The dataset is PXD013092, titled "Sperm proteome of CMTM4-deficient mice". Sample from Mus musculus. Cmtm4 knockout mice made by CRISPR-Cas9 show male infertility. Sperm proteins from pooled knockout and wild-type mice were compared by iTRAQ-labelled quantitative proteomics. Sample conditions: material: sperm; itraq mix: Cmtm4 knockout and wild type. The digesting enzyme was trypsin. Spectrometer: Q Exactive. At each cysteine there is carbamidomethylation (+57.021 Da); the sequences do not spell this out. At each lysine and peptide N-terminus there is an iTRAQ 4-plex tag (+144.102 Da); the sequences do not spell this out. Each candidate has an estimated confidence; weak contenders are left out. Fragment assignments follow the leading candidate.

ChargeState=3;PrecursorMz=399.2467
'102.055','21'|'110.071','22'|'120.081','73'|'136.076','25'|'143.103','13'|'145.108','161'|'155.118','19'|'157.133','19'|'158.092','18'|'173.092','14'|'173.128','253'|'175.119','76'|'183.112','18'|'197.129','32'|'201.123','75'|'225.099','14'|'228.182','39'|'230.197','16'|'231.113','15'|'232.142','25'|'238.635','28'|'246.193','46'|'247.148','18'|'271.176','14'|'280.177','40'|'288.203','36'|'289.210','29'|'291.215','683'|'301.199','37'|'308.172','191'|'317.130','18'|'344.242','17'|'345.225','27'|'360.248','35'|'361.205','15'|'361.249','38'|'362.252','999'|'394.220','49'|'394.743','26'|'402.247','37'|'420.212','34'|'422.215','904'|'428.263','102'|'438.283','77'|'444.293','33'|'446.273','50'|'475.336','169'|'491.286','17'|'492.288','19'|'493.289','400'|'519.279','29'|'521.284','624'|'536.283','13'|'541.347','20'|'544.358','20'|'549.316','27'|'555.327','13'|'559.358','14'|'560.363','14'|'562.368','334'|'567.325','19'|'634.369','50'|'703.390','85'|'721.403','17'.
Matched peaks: 136.08 immonium Y, 145.11 whole tag, 173.13 LS-28 internal, 183.11 LS-18 internal, 201.12 LS internal, 280.18 a1, 291.22 y1, 308.17 b1, 344.24 y2-18, 345.23 y2-17, 362.25 y2, 394.22 a2, 422.22 b2, 475.34 y3, 493.29 a3, 521.28 b3, 544.36 y4-18, 562.37 y4, 634.37 b4, 703.39 b5-18, 721.40 b5
Top hit: YNVLSLAK
Conf.: high
Mods: only the fixed ones; Elemental formula: C50[13C]6H94N12[15N]2O14; Precursor mass error: -2.8 ppm; Share of listed intensity explained: 80%; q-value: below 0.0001; Source protein: Acrosin-binding protein (Acrbp, Q3V140); Taxon: Mus musculus; Precursor neutral mass: 1194.718 Da; Order not fixed by the main ion series: none